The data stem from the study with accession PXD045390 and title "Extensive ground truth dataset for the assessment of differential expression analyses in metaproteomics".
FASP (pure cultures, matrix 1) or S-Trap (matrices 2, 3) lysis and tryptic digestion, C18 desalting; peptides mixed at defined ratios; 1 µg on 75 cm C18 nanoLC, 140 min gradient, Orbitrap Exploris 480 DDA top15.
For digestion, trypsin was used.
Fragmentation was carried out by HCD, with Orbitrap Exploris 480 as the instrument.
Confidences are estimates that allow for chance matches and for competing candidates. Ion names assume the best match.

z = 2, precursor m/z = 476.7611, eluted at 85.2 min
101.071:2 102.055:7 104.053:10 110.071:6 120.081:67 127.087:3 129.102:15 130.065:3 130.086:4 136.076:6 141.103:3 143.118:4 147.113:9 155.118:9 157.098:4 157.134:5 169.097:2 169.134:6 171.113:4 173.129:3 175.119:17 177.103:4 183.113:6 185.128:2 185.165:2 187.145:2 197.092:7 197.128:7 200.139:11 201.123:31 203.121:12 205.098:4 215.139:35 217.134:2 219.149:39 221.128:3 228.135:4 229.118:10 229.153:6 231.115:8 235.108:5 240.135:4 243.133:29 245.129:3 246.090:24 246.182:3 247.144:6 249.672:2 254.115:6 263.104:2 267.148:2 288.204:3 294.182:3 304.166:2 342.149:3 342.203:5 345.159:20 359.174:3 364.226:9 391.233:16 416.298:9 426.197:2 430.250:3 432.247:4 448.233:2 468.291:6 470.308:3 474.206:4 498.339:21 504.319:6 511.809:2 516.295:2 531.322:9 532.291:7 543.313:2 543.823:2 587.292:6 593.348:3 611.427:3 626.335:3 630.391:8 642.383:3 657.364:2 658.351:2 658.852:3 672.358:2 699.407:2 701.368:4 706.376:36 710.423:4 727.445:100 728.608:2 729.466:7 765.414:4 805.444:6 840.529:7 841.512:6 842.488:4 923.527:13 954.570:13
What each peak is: y1 +K = 147.113, y2 +F = 294.182, y3 +P = 391.233, y4 +L = 504.319, y6 +SD = 706.376, y7 +V = 805.444, b2 +FV = 247.144, y1-H2O = 129.102, y1-NH3 = 130.086, a2 = 219.149, F immonium = 120.081
Peptide: FVSDLPFK
Match probability: 99%
Next best: n/a
PTMs: none; Mass error: +1.1 ppm; Explained intensity: 24%; Cleavages seen: 6 of 7; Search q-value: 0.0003; Order not shown by the fragments: S3-D4
Probable co-eluting peptide: IEVMNIPVDKIR (3+, m/z 476.27): y1 = 175.119, b2 = 243.133, y2 = 288.204, b3 = 342.203, y3 = 416.298, y4 = 531.322, y5 = 630.391, y6 = 727.445, y7 = 840.529, y8 = 954.570